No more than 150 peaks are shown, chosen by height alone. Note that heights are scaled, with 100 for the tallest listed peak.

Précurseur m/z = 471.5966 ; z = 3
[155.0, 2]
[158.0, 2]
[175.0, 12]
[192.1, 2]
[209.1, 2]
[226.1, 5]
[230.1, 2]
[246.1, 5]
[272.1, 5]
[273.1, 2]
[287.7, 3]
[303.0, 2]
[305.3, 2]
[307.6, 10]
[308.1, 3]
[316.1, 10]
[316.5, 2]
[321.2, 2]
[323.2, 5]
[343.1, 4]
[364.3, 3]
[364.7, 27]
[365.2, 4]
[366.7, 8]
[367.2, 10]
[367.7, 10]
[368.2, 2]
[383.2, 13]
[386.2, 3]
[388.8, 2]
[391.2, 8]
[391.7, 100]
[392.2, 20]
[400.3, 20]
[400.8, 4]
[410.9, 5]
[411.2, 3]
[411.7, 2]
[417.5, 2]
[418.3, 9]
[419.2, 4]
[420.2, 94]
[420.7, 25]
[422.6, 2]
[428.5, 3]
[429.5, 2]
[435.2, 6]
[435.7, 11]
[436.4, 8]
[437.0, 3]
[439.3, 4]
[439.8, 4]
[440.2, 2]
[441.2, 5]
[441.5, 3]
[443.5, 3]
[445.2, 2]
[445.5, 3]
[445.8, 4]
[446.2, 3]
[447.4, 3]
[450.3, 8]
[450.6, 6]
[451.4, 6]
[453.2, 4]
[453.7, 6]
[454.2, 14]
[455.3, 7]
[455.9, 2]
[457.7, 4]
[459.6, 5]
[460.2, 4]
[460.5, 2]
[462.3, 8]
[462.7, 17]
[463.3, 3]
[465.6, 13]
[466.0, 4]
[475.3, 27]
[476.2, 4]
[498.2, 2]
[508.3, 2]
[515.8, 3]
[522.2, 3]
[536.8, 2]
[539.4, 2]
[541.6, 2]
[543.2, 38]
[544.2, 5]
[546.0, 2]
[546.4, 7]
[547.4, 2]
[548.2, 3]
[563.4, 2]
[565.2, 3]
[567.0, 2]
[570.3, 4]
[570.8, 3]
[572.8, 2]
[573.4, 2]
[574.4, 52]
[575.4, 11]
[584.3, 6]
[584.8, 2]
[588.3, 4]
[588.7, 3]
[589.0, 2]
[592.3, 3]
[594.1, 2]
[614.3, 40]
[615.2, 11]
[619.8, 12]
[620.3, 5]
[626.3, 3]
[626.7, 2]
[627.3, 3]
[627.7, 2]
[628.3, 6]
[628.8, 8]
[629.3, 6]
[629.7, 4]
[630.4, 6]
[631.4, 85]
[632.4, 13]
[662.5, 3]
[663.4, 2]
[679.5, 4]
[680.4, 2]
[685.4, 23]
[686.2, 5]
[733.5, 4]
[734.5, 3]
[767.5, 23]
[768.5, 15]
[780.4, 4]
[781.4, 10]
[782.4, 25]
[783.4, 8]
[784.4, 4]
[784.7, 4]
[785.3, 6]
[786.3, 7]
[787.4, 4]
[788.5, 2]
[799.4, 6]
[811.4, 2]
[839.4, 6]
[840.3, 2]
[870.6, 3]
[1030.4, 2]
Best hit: [TMTpro]-LGVGPAAC[Carbamidomethyl]HAR
Probability: 99%
Modifications: a TMTpro tag on the N-terminus and carbamidomethylation on C8
Monoisotopic mass: 1411.7679 Da
Explained intensity: 56%
Backbone bonds with an ion: 10 of 10
Species: Streptomyces formicae
Neutral mass: 1411.768 Da
Residues the ladder does not order: none
Assigned peaks: 175.0 -> y1+; 246.1 -> y2+; 307.6 -> y5++; 364.7 -> b5++; 383.2 -> y3+; 391.7 -> y7++; 400.3 -> b6++; 418.3 -> b1+; 420.2 -> y8++; 435.7 -> b7++; 465.6 -> prec-H2O+++; 475.3 -> b2+; 476.2 -> b2+ iso1; 543.2 -> y4+; 544.2 -> y4+ iso1; 546.4 -> a3+; 574.4 -> b3+; 575.4 -> b3+ iso1; 614.3 -> y5+; 615.2 -> y5+ iso1; 619.8 -> b10++; 631.4 -> b4+; 632.4 -> b4+ iso1; 685.4 -> y6+; 686.2 -> y6+ iso1; 782.4 -> y7+; 783.4 -> y7+ iso1; 799.4 -> b6+; 839.4 -> y8+; 840.3 -> y8+ iso1; 870.6 -> b7+

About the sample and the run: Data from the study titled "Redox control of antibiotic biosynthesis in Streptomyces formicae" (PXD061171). Sample source (organism): Streptomyces formicae. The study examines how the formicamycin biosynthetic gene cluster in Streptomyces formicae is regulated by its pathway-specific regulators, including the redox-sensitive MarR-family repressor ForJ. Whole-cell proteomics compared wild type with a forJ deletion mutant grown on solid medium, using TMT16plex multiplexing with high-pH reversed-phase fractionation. Digest: trypsin. Instrument used: Orbitrap Eclipse. Fragmentation used: CID. Fragment masses are of low resolution, good to about 0.5 m/z.